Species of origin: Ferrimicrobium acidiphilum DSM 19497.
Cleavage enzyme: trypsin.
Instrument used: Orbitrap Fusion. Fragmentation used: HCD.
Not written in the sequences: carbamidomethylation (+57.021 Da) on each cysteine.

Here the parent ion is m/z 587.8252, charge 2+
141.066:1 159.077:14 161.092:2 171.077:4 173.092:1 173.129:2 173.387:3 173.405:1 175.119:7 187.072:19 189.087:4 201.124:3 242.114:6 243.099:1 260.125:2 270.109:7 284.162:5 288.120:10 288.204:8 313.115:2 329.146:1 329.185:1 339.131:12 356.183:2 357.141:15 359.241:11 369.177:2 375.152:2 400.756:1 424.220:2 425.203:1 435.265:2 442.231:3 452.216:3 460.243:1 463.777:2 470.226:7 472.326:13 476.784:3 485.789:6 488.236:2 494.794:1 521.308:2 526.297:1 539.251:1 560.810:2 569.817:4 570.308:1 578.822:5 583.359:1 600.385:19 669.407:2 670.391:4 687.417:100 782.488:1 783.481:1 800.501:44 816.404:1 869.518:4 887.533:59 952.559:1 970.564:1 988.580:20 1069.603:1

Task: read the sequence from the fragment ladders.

The precursor has m/z 587.8252 and charge 2+, which gives a neutral mass of 1173.636 Da.

y ladder as read from the C-terminus, with water plus a proton (19.018) as the base:
y1 175.119: +156.101 = R
y2 288.204: +113.085 = L/I
y3 359.241: +71.037 = A
y4 472.326: +113.085 = L/I
y5 600.385: +128.059 = Q
y6 687.417: +87.032 = S
y7 800.501: +113.084 = L/I
y8 887.533: +87.032 = S
y9 988.580: +101.047 = T
Remaining mass between the last y ion and MH+: 186.06 = a gap (could be W, or A + D, or E + G, in either order)

b ions, from the N-terminus, starting at a proton (1.007):
b 187.072: +186.065 = a gap (could be W, or A + D, or E + G, in either order)
b 288.120: +101.048 = T
b 375.152: +87.032 = S
b 488.236: +113.084 = L/I

Together the steps give [186.065]TSLSQLALR, with each open stretch written as its mass. Leu and Ile weigh the same, so both are written L.

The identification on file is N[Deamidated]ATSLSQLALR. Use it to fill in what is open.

- N[Deamidated]A: calculated 186.064, observed 186.065
The peptide's calculated mass is 1173.635 Da.

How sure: 99%
Fragment annotation:
- y1 +R, 175.119
- y2 +L, 288.204
- y3 +A, 359.241
- y4 +L, 472.326
- y5 +Q, 600.385
- y6 +S, 687.417
- y7 +L, 800.501
- y7^2+, 400.756
- y8 +S, 887.533
- y9 +T, 988.580
- y9^2+, 494.794
- b2 +N[Deamidated]A, 187.072
- b3 +T, 288.120
- b4 +S, 375.152
- b5 +L, 488.236
- y5-NH3, 583.359
- y6-H2O, 669.407
- y6-NH3, 670.391
- y7-H2O, 782.488
- y7-NH3, 783.481
- y8-H2O, 869.518
- y8-H2O^2+, 435.265
- y9-H2O, 970.564
- y9-H2O^2+, 485.789
- y10-H2O^2+, 521.308
- b3-H2O, 270.109
- b4-H2O, 357.141
- b5-H2O, 470.226
- a2, 159.077
- a3, 260.125
- a5, 460.243
- precursor-H2O^2+, 578.822
- int. TS-CO, 161.092
- int. TS-H2O, 171.077
- int. AT, 173.092
- int. SL-CO, 173.129
- int. TS, 189.087
- int. SL, 201.124
- int. LSQ, 329.185